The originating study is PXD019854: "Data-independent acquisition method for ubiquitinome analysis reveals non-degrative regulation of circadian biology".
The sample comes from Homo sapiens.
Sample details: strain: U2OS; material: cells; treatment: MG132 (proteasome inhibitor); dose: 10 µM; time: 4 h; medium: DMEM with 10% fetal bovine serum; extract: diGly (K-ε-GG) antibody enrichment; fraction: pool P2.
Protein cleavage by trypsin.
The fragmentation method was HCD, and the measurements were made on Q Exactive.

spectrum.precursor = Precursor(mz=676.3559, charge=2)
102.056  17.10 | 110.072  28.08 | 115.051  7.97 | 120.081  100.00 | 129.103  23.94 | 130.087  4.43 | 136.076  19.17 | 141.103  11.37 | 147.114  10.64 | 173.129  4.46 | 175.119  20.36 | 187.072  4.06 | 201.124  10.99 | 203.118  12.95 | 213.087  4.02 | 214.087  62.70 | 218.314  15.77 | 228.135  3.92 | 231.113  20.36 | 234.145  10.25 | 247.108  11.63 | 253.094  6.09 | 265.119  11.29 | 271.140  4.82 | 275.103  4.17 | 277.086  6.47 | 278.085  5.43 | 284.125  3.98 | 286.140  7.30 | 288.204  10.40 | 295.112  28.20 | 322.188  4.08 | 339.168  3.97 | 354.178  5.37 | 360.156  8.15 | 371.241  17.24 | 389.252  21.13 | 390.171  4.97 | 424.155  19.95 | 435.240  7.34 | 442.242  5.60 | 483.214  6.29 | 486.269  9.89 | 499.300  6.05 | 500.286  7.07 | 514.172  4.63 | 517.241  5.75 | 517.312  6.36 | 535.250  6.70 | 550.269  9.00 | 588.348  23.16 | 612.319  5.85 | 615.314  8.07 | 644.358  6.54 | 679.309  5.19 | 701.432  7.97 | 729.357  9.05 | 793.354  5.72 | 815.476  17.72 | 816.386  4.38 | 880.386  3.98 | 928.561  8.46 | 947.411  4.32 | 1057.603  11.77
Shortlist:
* FM(+15.99)ELNLAQK(+114.04)K | 99%
Modifications: oxidation on M2 and a diglycine remnant of ubiquitin on K9 | Precursor mass error: +0.5 ppm | Bonds covered: 8 of 9 | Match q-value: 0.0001 | From protein: Prefoldin subunit 3 (VBP1, P61758) | Residues: 62-71 | Taxon: Homo sapiens | Measured neutral mass: 1350.697 Da | Residues whose order the peaks leave open: F1-M2
Assigned peaks:
102.056  17.10 imm E | 110.072  28.08 n/a | 115.051  7.97 n/a | 120.081  100.00 imm F | 129.103  23.94 y1-H2O | 130.087  4.43 y1-NH3 | 136.076  19.17 n/a | 141.103  11.37 n/a | 147.114  10.64 y1 | 173.129  4.46 n/a | 175.119  20.36 n/a | 187.072  4.06 n/a | 201.124  10.99 n/a | 203.118  12.95 n/a | 213.087  4.02 n/a | 214.087  62.70 n/a | 218.314  15.77 n/a | 228.135  3.92 n/a | 231.113  20.36 b2-CH4SO | 234.145  10.25 n/a | 247.108  11.63 n/a | 253.094  6.09 n/a | 265.119  11.29 n/a | 271.140  4.82 n/a | 275.103  4.17 n/a | 277.086  6.47 n/a | 278.085  5.43 n/a | 284.125  3.98 n/a | 286.140  7.30 n/a | 288.204  10.40 n/a | 295.112  28.20 b2 | 322.188  4.08 n/a | 339.168  3.97 n/a | 354.178  5.37 n/a | 360.156  8.15 b3-CH4SO | 371.241  17.24 y2-H2O | 389.252  21.13 y2 | 390.171  4.97 internal M(+15.99)EL | 424.155  19.95 b3 | 435.240  7.34 n/a | 442.242  5.60 internal AQK(+114.04) | 483.214  6.29 n/a | 486.269  9.89 n/a | 499.300  6.05 y3-H2O | 500.286  7.07 y3-NH3 | 514.172  4.63 n/a | 517.241  5.75 n/a | 517.312  6.36 y3 | 535.250  6.70 n/a | 550.269  9.00 n/a | 588.348  23.16 y4 | 612.319  5.85 n/a | 615.314  8.07 n/a | 644.358  6.54 precursor-CH4SO^2 | 679.309  5.19 n/a | 701.432  7.97 y5 | 729.357  9.05 n/a | 793.354  5.72 n/a | 815.476  17.72 y6 | 816.386  4.38 n/a | 880.386  3.98 n/a | 928.561  8.46 y7 | 947.411  4.32 n/a | 1057.603  11.77 y8